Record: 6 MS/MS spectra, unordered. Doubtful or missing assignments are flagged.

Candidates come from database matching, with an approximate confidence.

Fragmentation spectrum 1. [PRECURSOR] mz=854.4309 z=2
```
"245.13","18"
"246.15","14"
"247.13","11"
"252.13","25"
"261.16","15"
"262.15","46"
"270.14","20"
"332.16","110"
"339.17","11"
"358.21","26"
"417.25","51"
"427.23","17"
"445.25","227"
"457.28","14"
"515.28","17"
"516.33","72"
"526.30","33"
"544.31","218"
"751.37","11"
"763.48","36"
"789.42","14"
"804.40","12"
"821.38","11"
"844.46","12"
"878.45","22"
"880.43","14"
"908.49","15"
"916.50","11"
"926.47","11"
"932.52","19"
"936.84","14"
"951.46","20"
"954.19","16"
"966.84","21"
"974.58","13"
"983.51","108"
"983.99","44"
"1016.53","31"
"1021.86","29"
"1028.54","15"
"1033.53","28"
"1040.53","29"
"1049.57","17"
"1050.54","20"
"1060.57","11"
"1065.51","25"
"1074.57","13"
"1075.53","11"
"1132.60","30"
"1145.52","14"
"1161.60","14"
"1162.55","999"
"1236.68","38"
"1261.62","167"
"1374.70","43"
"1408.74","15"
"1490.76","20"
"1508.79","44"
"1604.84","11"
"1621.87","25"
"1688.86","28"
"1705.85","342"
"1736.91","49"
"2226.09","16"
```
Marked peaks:
mz,ion
262.15,y2 +SR
751.37,y6
880.43,y7 +E
951.46,y8 +A
1162.55,y10 +PN
1261.62,y11 +V
1374.70,y12 +L
332.16,b3 +SPF
445.25,b4 +L
544.31,b5 +V
1145.52,y10-NH3
427.23,b4-H2O
526.30,b5-H2O
417.25,a4
1705.85,precursor
245.13,int. PF
261.16,int. FL
358.21,int. PFL
457.28,int. PFLV
Possible peptides: {"SPFLVPNAENFLDSR selected as M+2": "confident, 99%"}
PTMs: none
Bond coverage: 7 of 14
Residues the ladder does not order: S1-F3, P6-N7, N10-D13, S14-R15

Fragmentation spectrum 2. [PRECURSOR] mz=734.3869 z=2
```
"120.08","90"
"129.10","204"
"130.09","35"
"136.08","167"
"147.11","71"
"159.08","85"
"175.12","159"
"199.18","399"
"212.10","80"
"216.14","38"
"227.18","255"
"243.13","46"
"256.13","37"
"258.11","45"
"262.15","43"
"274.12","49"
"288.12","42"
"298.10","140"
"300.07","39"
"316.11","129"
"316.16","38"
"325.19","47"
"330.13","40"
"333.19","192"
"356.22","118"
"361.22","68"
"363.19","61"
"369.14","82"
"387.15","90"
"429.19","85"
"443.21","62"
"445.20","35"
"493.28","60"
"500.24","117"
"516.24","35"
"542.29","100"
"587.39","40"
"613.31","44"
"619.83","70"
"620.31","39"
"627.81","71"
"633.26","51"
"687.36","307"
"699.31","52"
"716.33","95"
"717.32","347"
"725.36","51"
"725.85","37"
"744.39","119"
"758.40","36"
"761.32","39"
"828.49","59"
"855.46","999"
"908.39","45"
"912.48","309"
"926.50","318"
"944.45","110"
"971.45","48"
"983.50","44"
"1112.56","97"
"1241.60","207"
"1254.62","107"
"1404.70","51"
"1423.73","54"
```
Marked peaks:
mz,ion
147.11,y1 +K
363.19,y3 +SE
687.36,y6 +PNI
758.40,y7 +A
855.46,y8 +P
926.50,y9 +A
1112.56,y10 +E[+57.0215]
1241.60,y11 +E
227.18,b2 +II
356.22,b3 +E
613.31,b5 +E[+57.0215]A
129.10,y1-H2O
130.09,y1-NH3
199.18,a2
212.10,int. PN
243.13,int. IE
258.11,int. E[+57.0215]A
288.12,int. EE[+57.0215]-CO
298.10,int. EE[+57.0215]-H2O
316.11,int. EE[+57.0215]
325.19,int. PNI
369.14,int. EE[+57.0215]A-H2O
387.15,int. EE[+57.0215]A
429.19,int. IEE[+57.0215]
493.28,int. PAPNI
500.24,int. IEE[+57.0215]A
Possible peptides: {"IIEE[+57.0215]APAPNISEK": "likely, 75%"}

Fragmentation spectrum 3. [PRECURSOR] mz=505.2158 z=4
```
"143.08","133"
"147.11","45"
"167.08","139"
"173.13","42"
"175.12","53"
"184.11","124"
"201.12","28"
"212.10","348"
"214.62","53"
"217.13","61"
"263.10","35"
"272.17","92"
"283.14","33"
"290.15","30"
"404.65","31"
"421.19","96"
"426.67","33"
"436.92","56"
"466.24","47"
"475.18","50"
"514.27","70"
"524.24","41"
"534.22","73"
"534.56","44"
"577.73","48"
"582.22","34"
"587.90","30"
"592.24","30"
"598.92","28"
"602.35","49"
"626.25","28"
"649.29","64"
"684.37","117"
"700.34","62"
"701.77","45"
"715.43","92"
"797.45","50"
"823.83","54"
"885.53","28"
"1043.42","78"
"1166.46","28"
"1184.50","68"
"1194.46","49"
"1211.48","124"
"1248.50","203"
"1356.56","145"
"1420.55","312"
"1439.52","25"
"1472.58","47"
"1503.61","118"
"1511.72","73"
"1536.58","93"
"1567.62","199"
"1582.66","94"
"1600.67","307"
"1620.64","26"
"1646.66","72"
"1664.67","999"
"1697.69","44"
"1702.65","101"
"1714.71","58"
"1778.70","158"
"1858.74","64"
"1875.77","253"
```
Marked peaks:
mz,ion
147.11,y1 +K
1420.55,y12
1567.62,y13 +F
1664.67,y14 +P
1778.70,y15 +N
1875.77,y16 +P
143.08,b2 +AA
1211.48,b12
1356.56,y12-CH4SO
701.77,y12-H2O^2
1503.61,y13-CH4SO
1600.67,y14-CH4SO
1646.66,y14-H2O
823.83,y14-H2O^2
1714.71,y15-CH4SO
1858.74,y16-NH3
1194.46,b12-NH3
184.11,int. PN-CO
212.10,int. PN
283.14,int. APN
Possible peptides: {"AAPNPFGDAFQGPEM[+15.9949]WTK with a calcium ion in place of two protons (+37.947 Da) (unlocalised)": "unlikely, 35%"}

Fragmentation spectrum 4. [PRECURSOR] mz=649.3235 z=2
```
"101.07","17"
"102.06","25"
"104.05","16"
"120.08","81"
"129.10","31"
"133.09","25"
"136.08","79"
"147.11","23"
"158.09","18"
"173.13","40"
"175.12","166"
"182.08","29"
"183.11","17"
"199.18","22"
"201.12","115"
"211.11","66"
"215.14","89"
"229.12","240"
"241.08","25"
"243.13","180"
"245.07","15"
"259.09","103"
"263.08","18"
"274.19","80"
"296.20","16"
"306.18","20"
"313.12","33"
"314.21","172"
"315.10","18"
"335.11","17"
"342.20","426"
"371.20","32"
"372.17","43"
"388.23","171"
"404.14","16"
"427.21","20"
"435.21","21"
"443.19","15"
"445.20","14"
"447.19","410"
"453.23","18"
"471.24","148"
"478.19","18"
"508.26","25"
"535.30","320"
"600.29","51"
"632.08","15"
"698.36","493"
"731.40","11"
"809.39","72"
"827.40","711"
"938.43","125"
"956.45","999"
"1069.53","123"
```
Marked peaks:
mz,ion
175.12,y1 +R
274.19,y2 +V
388.23,y3 +N
535.30,y4 +F
698.36,y5 +Y
827.40,y6 +E
956.45,y7 +E
1069.53,y8 +L
229.12,b2 +[+27.9949]-SL
342.20,b3 +L
471.24,b4 +E
600.29,b5 +E
158.09,y1-NH3
371.20,y3-NH3
809.39,y6-H2O
938.43,y7-H2O
211.11,b2-H2O
453.23,b4-H2O
201.12,a2
314.21,a3
215.14,int. LE-CO
241.08,int. EE-H2O
243.13,int. LE
259.09,int. EE
372.17,int. LEE
102.06,immonium E
120.08,immonium F
136.08,immonium Y
Possible peptides: {"[+27.9949]-SLLEEYFNVR": "probable, 85%"}
PTMs: formylation on the N-terminus
Precursor error: -2.0 ppm
Bond coverage: 8 of 9
Residues the ladder does not order: S1-L2

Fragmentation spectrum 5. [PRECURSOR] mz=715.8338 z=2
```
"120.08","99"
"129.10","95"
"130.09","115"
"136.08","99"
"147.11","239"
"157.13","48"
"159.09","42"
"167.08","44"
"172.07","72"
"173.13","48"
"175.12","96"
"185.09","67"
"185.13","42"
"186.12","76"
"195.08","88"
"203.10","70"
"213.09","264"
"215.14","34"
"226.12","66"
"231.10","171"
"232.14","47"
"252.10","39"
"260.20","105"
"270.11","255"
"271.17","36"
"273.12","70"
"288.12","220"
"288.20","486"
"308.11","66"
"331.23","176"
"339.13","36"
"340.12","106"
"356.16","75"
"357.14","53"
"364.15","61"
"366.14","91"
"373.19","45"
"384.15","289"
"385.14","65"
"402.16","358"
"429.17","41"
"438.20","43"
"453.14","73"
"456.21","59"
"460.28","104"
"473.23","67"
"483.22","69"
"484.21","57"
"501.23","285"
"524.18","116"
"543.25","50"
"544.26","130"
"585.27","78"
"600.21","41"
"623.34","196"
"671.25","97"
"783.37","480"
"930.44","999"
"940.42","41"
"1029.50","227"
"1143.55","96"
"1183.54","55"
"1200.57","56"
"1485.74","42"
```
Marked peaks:
mz,ion
147.11,y1 +K
260.20,y2 +I
331.23,y3 +A
460.28,y4 +E
623.34,y5 +Y
783.37,y6 +C[+57.0215]
930.44,y7 +F
1029.50,y8 +V
1143.55,y9 +N
1200.57,y10 +G
231.10,b2 +[+27.9949]-TT
288.12,b3 +G
402.16,b4 +N
501.23,b5 +V
129.10,y1-H2O
130.09,y1-NH3
1183.54,y10-NH3
213.09,b2-H2O
270.11,b3-H2O
384.15,b4-H2O
483.22,b5-H2O
203.10,a2
473.23,a5
157.13,int. AI-CO
172.07,int. GN
185.13,int. AI
273.12,int. TGN
308.11,int. FC[+57.0215]
364.15,int. YEA
453.14,int. C[+57.0215]YE
524.18,int. C[+57.0215]YEA
600.21,int. FC[+57.0215]YE
120.08,immonium F
136.08,immonium Y
Possible peptides: {"[+27.9949]-TTGNVFC[+57.0215]YEAIK": "unlikely, 35%", "TT[+27.9949]GNVFC[+57.0215]YEAIK": "unlikely, 30%", "T[+27.9949]TGNVFC[+57.0215]YEAIK": "unlikely, 30%"}

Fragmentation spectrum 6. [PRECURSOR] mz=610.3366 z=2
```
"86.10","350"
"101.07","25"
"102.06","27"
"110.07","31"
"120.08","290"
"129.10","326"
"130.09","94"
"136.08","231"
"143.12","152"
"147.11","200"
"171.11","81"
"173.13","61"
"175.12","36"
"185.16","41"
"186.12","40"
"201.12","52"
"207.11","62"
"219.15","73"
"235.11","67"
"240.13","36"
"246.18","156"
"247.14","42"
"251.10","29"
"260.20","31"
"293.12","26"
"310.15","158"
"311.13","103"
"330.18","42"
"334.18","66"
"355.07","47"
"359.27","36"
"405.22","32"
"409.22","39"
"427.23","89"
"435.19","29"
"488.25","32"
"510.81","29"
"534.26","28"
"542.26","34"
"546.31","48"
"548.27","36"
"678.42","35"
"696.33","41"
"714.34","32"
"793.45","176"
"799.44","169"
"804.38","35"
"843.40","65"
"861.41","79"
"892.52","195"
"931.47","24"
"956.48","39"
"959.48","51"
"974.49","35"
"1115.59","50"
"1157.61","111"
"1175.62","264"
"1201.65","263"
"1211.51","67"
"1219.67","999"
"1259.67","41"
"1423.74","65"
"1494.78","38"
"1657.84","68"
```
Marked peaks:
mz,ion
147.11,y1 +K
246.18,y2 +V
359.27,y3 +I
678.42,y6 +TAF
793.45,y7 +D
892.52,y8 +V
510.81,y9^2 +K
427.23,b4
542.26,b5 +D
714.34,b7 +TA
861.41,b8 +F
974.49,b9 +I
129.10,y1-H2O
130.09,y1-NH3
310.15,b3-H2O
311.13,b3-NH3
409.22,b4-H2O
696.33,b7-H2O
843.40,b8-H2O
956.48,b9-H2O
1219.67,precursor
435.19,int. DTAF
86.10,immonium L/I
120.08,immonium F
Possible peptides: {"[+27.9949]-NGKVDTAFIVK": "likely, 75%"}

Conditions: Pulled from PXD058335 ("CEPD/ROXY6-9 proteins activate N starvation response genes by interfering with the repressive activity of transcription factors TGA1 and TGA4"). Sample from Arabidopsis thaliana. The protease used was trypsin. The instrument used was Q Exactive HF. These are deconvoluted peaks, so an ion of higher charge, the precursor included, can appear at its 1+ m/z.